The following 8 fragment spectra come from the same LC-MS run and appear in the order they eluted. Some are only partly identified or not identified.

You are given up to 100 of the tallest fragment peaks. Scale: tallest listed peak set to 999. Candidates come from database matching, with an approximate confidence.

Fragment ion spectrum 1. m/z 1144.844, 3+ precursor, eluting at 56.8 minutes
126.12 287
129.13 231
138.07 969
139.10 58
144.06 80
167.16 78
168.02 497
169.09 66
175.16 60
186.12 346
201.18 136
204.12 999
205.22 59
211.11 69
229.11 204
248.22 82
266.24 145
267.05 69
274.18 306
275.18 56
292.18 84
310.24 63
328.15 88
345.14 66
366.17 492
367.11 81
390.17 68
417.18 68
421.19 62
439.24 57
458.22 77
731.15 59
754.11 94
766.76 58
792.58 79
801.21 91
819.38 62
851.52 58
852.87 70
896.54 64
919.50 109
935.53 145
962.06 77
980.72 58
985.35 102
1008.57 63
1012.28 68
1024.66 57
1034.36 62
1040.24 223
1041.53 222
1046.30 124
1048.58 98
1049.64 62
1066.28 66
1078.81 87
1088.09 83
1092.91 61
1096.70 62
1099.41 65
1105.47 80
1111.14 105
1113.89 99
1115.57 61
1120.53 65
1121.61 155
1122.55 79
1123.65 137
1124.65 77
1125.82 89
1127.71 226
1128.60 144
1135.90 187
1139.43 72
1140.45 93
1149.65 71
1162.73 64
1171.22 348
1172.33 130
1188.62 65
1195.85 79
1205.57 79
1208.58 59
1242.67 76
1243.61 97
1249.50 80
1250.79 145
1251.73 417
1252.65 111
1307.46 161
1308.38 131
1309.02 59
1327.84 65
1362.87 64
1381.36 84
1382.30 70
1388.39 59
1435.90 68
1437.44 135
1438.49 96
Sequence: EVVTDQFLC(+57.02)SGTQ(+0.98)EDESPC(+57.02)KGESGGAVFLER
Estimated probability: 90%
Other candidates: none found
Intensity explained: 17%
Backbone bonds with an ion: 13 of 30
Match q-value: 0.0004
Neutral mass: 3431.510 Da
Residues the ladder does not order: E1-V2, T4-Q6, L8-C9, G11-T12, Q13-E14, D15-S17, P18-K20, G21-E22, S23-F28, L29-E30
Peak labels:
- y22^2+, 1171.22
- y21^2+, 1127.71
- b2, 229.11
- y24^2+, 1307.46
- y11, 1121.61
- y9, 935.53
- a2, 201.18
- y17^2+, 919.50
- y19^2+, 1048.58
- y14^2+, 754.11
- b3, 328.15
- y25^2+, 1381.36
- y11 13C, 1122.55
- b2-H2O, 211.11
- y3, 417.18
- b3-H2O, 310.24
- b7, 819.38
- y1, 175.16

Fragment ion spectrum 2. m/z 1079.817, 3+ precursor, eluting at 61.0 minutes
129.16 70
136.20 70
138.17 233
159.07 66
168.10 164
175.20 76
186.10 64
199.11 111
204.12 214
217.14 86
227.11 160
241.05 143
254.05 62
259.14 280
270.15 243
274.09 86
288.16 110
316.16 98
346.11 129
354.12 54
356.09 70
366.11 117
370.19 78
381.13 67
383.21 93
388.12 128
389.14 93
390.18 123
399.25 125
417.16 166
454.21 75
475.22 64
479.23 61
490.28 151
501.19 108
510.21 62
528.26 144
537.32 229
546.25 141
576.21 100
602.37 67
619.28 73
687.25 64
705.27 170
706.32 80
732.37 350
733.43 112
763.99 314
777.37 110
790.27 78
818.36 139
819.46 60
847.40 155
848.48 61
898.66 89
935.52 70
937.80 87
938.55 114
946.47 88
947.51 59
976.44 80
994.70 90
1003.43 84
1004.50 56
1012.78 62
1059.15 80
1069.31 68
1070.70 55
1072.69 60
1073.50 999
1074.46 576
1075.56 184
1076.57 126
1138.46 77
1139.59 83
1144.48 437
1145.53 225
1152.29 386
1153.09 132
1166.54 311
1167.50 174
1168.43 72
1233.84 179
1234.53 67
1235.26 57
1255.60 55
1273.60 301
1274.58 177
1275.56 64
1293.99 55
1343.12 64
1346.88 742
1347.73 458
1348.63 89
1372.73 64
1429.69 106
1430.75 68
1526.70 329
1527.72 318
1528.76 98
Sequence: ASEEEPEYGEEIKGYPGVQ(+0.98)APEDLEWER
Estimated probability: 95%
Other candidates: none found
Intensity explained: 53%
Backbone bonds with an ion: 20 of 27
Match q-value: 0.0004
Neutral mass: 3236.429 Da
Residues the ladder does not order: A1-E3, P6-E7, G9-E10, K13-Y15, W26-E27
Peak labels:
- y8, 1073.50
- y23^2+, 1346.88
- y8 13C, 1074.46
- y9, 1144.48
- y20^2+, 1152.29
- y5, 732.37
- y13, 1526.70
- y13 13C, 1527.72
- y13^2+, 763.99
- y10, 1273.60
- b3-H2O, 270.15
- y8^2+, 537.32
- y9 13C, 1145.53
- y21^2+, 1233.84
- y10 13C, 1274.58
- b4, 417.16
- y6, 847.40
- y3, 490.28
- b5-H2O or y8-H2O^2+, 528.26
- b5, 546.25
- b4-H2O, 399.25
- y5 13C, 733.43
- b3, 288.16
- y12, 1429.69
- y17^2+, 994.70
- y16^2+, 937.80
- y18^2+, 1059.15
- y7, 976.44
- y1, 175.20
- y4, 619.28
- imm. Y, 136.20
- y12 13C, 1430.75
- y11, 1372.73
- y6 13C, 848.48
- y10-H2O, 1255.60

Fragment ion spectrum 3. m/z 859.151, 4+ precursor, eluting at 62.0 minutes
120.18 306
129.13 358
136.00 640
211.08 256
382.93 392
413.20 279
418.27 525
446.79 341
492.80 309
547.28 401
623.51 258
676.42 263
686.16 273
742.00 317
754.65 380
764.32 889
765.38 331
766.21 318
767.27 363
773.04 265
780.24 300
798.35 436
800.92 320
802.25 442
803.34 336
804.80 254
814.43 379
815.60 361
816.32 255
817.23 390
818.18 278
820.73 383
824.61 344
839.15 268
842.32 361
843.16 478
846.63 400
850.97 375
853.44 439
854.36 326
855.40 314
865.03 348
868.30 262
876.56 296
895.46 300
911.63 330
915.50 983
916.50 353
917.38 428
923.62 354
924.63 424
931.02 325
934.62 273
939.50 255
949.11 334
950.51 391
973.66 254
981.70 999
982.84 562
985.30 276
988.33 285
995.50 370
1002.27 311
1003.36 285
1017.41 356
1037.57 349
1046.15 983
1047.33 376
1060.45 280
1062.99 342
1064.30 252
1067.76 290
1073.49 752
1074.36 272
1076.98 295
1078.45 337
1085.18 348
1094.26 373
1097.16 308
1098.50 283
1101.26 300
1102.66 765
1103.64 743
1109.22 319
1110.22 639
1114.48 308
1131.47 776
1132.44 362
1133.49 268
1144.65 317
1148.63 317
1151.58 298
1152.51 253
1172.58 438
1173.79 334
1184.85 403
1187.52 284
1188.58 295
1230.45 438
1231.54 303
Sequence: HSGFEDELSEVLENQ(+0.98)SSQAELKEAVEEPSSK
Estimated probability: 50%
Other candidates: HSGFEDELSEVLEN(+0.98)QSSQAELKEAVEEPSSK (35%); HSGFEDELSEVLENQSSQ(+0.98)AELKEAVEEPSSK (10%)
The site of the modification is ambiguous.
Neutral mass: 3432.575 Da
Peak labels, assuming the first:
- y18^2+, 981.70
- b8, 915.50
- y19^2+, 1046.15
- b10, 1131.47
- y20^2+, 1102.66
- y4, 418.27
- b7, 802.25
- b11 or b22^2+, 1230.45
- y17^2+, 924.63
- y5, 547.28
- y8, 846.63
- b10 13C, 1132.44
- y1-H2O, 129.13
- b8 13C, 916.50
- imm. F, 120.18
- b29^3+, 1067.76
- y14^2+, 773.04
- y6, 676.42
- y15^2+, 816.32

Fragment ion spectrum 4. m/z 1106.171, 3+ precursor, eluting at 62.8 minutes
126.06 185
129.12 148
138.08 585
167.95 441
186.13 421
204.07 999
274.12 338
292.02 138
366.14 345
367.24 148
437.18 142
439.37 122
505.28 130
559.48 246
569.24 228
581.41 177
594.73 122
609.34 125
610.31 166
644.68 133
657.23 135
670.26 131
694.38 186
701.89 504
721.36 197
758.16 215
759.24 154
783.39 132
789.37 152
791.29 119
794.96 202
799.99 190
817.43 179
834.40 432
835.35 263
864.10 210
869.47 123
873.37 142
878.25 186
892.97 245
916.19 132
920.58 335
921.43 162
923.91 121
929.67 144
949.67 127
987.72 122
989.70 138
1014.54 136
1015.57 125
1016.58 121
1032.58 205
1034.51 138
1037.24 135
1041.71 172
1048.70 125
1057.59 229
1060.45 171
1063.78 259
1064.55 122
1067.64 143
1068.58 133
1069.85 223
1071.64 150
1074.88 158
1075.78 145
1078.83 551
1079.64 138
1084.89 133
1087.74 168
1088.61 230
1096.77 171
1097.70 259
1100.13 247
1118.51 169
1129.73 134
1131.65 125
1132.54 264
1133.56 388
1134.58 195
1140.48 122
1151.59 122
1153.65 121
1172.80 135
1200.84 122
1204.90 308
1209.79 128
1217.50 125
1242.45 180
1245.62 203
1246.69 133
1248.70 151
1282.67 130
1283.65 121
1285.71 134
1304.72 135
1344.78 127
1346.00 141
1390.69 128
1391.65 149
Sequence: DHNCHNLPEGVADLTQIDVNVQDHFWDGK
Estimated probability: 99%
Other candidates: none found
Intensity explained: 26%
Backbone bonds with an ion: 13 of 28
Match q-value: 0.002
Neutral mass: 3315.491 Da
Residues the ladder does not order: D1-N6, P8-E9, V11-D13, L14-I17, Q22-D23, H24-F25, W26-D27, G28-K29
Peak labels:
- y2, 204.07
- b13^2+, 701.89
- b7, 834.40
- y2-H2O, 186.13
- b17-H2O^2+, 920.58
- b7 13C, 835.35
- b10^2+, 559.48
- y8, 1032.58
- y10, 1245.62
- b6, 721.36
- y22^2+, 1242.45
- b9, 1060.45
- y6, 789.37
- y1-H2O, 129.12
- b17^2+, 929.67
- y10 13C, 1246.69
- y4, 505.28
- y11, 1344.78
- y9, 1131.65

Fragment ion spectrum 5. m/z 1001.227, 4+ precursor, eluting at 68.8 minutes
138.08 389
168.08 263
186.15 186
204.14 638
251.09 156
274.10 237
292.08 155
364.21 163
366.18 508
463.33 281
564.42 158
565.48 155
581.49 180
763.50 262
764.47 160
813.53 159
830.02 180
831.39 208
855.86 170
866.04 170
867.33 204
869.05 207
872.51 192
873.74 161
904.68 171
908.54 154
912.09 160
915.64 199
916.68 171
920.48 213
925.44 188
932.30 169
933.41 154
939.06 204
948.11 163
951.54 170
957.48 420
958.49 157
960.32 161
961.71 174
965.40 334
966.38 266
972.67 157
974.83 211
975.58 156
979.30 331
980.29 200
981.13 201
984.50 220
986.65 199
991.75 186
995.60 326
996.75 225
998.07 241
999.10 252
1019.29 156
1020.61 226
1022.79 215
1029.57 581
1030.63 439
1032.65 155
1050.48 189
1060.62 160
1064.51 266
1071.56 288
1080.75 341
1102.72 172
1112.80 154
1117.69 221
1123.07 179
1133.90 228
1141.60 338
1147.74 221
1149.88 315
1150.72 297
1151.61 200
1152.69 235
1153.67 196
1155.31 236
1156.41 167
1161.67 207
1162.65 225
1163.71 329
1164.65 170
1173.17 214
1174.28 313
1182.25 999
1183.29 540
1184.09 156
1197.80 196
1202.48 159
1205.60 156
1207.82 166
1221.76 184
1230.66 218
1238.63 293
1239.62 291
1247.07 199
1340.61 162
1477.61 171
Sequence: HLIVTPSGC(+57.02)GEQ(+0.98)NMIGM(+15.99)TPTVIAVHYLDETEQWEK picked at isotope +1
Estimated probability: 90%
Other candidates: none found
Intensity explained: 17%
Backbone bonds with an ion: 12 of 34
Neutral mass: 4000.879 Da (M+1 peak)
Residues the ladder does not order: H1-L2, P6-C9, G10-M14, G16-T18, T20-V24, Y26-L27, D28-K35
Peak labels:
- y20^2+, 1182.25
- y17^2+, 1029.57
- b9, 965.40
- y21^2+, 1238.63
- b4, 463.33
- y8, 1064.51
- y16^2+, 981.13
- y11, 1477.61
- b3, 364.21
- y10, 1340.61
- b5, 564.42
- b18^2+, 972.67
- b2, 251.09

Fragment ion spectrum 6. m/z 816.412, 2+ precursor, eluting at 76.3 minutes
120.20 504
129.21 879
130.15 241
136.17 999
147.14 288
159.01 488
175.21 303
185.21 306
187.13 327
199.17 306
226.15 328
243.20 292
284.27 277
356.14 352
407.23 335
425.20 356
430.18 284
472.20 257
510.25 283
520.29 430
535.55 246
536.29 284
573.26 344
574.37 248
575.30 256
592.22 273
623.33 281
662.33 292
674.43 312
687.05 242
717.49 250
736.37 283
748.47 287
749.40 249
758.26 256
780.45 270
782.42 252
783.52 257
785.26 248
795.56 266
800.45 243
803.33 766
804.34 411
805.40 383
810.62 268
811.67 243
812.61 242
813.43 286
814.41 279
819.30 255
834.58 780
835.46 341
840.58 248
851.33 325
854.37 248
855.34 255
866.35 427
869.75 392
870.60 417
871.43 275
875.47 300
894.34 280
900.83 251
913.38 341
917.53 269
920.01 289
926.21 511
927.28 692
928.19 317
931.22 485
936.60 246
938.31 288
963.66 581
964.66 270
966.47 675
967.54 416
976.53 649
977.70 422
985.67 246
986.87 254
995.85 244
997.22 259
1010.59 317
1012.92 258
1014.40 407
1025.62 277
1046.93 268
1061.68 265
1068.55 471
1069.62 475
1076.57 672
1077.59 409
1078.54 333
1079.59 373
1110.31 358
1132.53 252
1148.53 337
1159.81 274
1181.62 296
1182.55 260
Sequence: EPESILQVLSQ(+0.98)MEK
Estimated probability: 85%
Other candidates: anything else (15%)
Intensity explained: 14%
Backbone bonds with an ion: 9 of 13
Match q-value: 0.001
Neutral mass: 1630.809 Da
Residues the ladder does not order: E1-E3, S4-I5, M12-E13
Peak labels:
- y9, 1076.57
- y8, 963.66
- y9 13C, 1077.59
- b4-H2O, 425.20
- b3, 356.14
- y7, 835.46
- y3, 407.23
- a2, 199.17
- y1, 147.14
- y4, 536.29
- y6, 736.37
- y5, 623.33
- y8 13C, 964.66
- b7-NH3, 780.45

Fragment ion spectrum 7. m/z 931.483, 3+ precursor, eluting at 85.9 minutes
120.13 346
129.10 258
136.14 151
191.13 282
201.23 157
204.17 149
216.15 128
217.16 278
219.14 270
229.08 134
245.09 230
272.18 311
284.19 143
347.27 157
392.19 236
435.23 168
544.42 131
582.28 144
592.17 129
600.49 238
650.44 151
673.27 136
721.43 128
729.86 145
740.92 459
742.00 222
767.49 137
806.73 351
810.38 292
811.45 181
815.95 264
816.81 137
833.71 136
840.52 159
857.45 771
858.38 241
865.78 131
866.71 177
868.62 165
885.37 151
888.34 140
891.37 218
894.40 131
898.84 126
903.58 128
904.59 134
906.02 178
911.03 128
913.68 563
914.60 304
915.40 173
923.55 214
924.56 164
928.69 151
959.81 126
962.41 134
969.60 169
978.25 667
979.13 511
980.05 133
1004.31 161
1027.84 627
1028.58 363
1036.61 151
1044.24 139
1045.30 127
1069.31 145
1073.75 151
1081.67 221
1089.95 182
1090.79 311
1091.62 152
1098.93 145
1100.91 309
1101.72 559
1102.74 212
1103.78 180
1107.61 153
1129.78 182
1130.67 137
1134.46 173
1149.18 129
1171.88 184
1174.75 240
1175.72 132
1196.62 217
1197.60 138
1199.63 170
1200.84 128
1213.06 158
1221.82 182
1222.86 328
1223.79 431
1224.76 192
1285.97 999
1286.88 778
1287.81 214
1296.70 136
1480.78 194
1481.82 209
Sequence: unassigned
Neutral mass: 2791.427 Da

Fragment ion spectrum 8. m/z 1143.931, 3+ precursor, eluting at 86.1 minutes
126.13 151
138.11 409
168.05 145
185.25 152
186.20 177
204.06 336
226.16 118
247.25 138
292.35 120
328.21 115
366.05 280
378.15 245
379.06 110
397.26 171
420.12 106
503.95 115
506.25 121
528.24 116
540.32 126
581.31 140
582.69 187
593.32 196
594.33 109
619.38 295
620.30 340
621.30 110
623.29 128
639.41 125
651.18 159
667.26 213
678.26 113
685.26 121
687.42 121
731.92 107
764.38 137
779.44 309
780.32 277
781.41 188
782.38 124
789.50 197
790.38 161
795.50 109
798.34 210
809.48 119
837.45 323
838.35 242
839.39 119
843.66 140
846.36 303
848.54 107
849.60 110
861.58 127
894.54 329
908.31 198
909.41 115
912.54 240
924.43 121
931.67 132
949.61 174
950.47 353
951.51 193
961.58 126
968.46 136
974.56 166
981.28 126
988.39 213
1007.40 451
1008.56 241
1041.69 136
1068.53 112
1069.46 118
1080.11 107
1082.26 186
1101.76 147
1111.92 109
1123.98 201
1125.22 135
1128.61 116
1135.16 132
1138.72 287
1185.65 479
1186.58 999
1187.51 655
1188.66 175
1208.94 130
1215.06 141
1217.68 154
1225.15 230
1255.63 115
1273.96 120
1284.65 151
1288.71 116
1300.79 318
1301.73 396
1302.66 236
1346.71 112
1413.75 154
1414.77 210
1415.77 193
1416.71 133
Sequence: FVYQQ(+0.98)IGLGPIEEDTILVIDPNNAAVLQSSGK
Estimated probability: 50%
Other candidates: FVYQ(+0.98)QIGLGPIEEDTILVIDPNNAAVLQSSGK (45%)
The site of the modification is ambiguous.
Neutral mass: 3428.771 Da
Peak labels, assuming the first:
- y12, 1185.65
- b9, 1007.40
- b8, 950.47
- y2, 204.06
- b7, 837.45
- y13, 1300.79
- b15^2+, 846.36
- y6, 619.38
- y4, 378.15
- b9 13C, 1008.56
- b5, 667.26
- y8, 789.50
- b8 13C, 951.51
- y10, 974.56
- b11, 1217.68
- y14, 1413.75
- b2, 247.25
- y5, 506.25
- b12, 1346.71

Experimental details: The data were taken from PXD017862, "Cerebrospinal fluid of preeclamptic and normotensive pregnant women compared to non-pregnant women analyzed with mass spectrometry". The biological source of the sample is Homo sapiens. The sample: material: cerebrospinal fluid. Peptides were generated by digestion with trypsin. Note that the data were acquired on Orbitrap Fusion Lumos with HCD fragmentation. The fragment scans are low resolution (about ±0.5 m/z).